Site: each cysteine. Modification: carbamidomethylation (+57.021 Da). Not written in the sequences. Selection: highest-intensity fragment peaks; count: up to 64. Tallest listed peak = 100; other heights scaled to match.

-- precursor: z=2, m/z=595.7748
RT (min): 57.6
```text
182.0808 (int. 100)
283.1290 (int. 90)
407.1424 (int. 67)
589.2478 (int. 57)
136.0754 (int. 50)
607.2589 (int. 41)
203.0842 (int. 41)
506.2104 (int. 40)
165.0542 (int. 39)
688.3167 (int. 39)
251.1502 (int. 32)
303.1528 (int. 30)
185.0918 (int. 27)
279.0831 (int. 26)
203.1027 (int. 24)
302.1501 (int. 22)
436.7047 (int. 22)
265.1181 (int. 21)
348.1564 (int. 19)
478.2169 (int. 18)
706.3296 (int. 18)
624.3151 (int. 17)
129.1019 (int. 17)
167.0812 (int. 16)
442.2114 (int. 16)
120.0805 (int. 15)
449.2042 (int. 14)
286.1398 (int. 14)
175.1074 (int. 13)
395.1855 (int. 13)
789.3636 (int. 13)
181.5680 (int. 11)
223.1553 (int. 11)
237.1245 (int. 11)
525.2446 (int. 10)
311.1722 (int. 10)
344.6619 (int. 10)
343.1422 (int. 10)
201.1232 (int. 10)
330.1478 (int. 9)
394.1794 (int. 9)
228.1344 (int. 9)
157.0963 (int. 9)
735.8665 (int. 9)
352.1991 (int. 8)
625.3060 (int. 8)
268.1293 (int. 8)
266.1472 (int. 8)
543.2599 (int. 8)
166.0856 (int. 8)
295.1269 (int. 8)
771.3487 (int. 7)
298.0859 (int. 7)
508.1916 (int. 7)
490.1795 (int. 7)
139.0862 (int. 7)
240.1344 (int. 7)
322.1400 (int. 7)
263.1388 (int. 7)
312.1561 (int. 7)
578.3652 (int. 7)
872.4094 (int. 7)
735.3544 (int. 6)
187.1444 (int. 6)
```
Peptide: M(+15.99)MQVTVTTTY, probability 70% or MM(+15.99)QVTVTTTY, probability 25%
The doubt is over which residue is modified.
Protein: Transmembrane protein 106B (TMEM106B, Q9NUM4); Position in protein: 227-236; Organism: Homo sapiens
Ions assigned under the best match:
- 136.0754: imm(Y)
- 175.1074: int TT-CO
- 182.0808: y1
- 185.0918: int TT-H2O
- 201.1232: int VT
- 203.1027: int TT
- 228.1344: int QV
- 265.1181: y2-H2O
- 279.0831: b2
- 283.1290: y2
- 343.1422: b3-CH4SO
- 407.1424: b3
- 442.2114: b4-CH4SO
- 478.2169: a4
- 506.2104: b4
- 543.2599: b5-CH4SO
- 589.2478: b5-H2O
- 607.2589: b5
- 688.3167: b6-H2O
- 706.3296: b6
- 789.3636: b7-H2O

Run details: The biological source of the sample is Homo sapiens. Digestion protease: chymotrypsin. Fragmentation: HCD; instrument: Orbitrap Eclipse.